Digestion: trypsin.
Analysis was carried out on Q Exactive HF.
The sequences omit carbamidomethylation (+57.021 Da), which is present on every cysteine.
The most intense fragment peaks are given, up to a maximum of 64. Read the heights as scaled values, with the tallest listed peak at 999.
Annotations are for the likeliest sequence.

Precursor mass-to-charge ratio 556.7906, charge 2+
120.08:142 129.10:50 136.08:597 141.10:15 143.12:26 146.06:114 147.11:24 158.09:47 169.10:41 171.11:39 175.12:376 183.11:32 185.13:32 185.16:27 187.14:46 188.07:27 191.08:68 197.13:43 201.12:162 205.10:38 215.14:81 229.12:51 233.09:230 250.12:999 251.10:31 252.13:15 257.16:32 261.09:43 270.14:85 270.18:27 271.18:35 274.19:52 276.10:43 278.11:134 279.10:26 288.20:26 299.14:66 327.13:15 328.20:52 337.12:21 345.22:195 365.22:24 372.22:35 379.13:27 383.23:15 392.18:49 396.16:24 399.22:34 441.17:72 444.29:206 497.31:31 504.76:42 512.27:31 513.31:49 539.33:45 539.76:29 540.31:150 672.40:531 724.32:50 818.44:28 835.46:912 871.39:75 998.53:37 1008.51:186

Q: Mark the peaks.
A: a2 at 250.12 | y7 at 835.46 | imm Y at 136.08 | y6 at 672.40 | y1 at 175.12 | y4 at 444.29 | y3 at 345.22 | internal-DL-CO at 201.12 | b2 at 278.11 | b3 at 441.17 | internal-YY-CO at 299.14 | y3-NH3 at 328.20 | y2 at 274.19 | internal-DL at 229.12 | internal-YDL at 392.18 | y1-NH3 at 158.09 | b2-NH3 at 261.09 | internal-VA at 171.11 | y8 at 998.53 | internal-DLVA at 399.22 | y2-NH3 at 257.16 | internal-YD-CO at 251.10 | y7-NH3 at 818.44 | internal-VAV at 270.18 | internal-YD at 279.10 | internal-VA-CO at 143.12 | internal-YY at 327.13

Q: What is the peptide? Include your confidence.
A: NYYDLVAVR
Certainty: very high
Also possible: n/a

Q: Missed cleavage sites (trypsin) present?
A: Missed sites: 0.